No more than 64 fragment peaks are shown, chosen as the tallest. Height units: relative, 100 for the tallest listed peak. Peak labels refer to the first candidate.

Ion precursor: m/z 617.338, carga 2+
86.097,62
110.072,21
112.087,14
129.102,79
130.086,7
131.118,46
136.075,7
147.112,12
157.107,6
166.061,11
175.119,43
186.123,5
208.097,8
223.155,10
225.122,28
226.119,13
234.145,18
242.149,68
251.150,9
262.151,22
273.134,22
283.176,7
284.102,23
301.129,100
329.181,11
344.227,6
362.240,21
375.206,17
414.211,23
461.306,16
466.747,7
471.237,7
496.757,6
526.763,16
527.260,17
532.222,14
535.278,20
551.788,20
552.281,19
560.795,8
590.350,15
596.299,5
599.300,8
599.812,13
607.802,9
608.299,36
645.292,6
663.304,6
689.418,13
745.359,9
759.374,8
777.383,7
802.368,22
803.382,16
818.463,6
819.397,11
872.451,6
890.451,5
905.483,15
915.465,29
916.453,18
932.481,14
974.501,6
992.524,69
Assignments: y1 +K 147.11; y2 +S 234.15; y3 +K 362.24; y4 +V 461.31; y5 +E 590.35; y6 +V 689.42; y7 +E 818.46; y9 +SS 992.52; y10++ +Q 560.80; b2 +LQ 242.15; b3 +S 329.18; y1-H2O 129.10; y1-NH3 130.09; y3-H2O 344.23; y10-H2O++ 551.79; y10-NH3++ 552.28; b2-NH3 225.12; b10-H2O++ 535.28; imm. L/I 86.10
Likeliest peptide: LQSSEVEVKSK (confidence 0.99)
Mods: none | Molecular formula: C52H92N14O20 | Calculated monoisotopic mass: 1232.6612 Da | Explained intensity: 41% | Backbone bonds with an ion: 10 of 10 | Neutral mass: 1232.661 Da | Residues the ladder does not order: none

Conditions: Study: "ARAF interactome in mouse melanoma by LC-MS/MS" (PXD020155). The material is from Mus musculus. Experimental condition: strain: NRAS-mutated mouse melanoma cells; material: cultured melanoma cells; medium: HAM F-12 with 10% fetal bovine serum; extract: anti-ARAF immunoprecipitation, on-bead tryptic digest. Cleavage enzyme: trypsin. Mass spectrometer Q Exactive HF-X, fragmentation HCD.